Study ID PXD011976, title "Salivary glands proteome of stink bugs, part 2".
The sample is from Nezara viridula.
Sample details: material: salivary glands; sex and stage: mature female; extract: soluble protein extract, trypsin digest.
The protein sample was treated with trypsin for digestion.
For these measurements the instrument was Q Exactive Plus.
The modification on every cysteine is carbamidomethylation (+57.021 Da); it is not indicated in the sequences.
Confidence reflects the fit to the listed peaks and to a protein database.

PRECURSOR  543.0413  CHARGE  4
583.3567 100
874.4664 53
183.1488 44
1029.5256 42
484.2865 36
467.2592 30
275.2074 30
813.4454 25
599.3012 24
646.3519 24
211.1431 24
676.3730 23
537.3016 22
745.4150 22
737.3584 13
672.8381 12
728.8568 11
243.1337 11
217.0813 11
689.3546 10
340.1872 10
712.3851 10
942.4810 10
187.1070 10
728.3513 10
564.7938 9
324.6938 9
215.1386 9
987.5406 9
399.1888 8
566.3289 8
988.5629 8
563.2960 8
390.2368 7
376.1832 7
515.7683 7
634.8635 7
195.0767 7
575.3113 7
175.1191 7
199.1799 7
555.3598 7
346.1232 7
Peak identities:
187.1070 → y3-NH3²⁺
215.1386 → internal-LE-CO
217.0813 → internal-TD
243.1337 → internal-LE
275.2074 → y2
346.1232 → internal-ETD
376.1832 → internal-IFD
390.2368 → y3
467.2592 → b5-NH3
484.2865 → b5
537.3016 → y4
555.3598 → a6
564.7938 → y9²⁺
566.3289 → b6-NH3
583.3567 → b6
672.8381 → y11²⁺
728.3513 → y12-H2O²⁺
728.8568 → y12-H2O²⁺+i
737.3584 → y12²⁺
813.4454 → y6
942.4810 → y7
1029.5256 → y8
Peptide matches:
1. KLGANVLETDVSEYIFDKK (99%)
Formula: C98H157N23O32
Precursor error: -0.2 ppm
Bond coverage: 11 of 18
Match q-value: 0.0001
Source protein: ES1 protein (NEZAVI_LOCUS9883, A0A9P0HFJ1)
Location: 200-218
Protein's organism: Nezara viridula
Residues whose order the peaks leave open: K1-N5, T9-D10, Y14-I15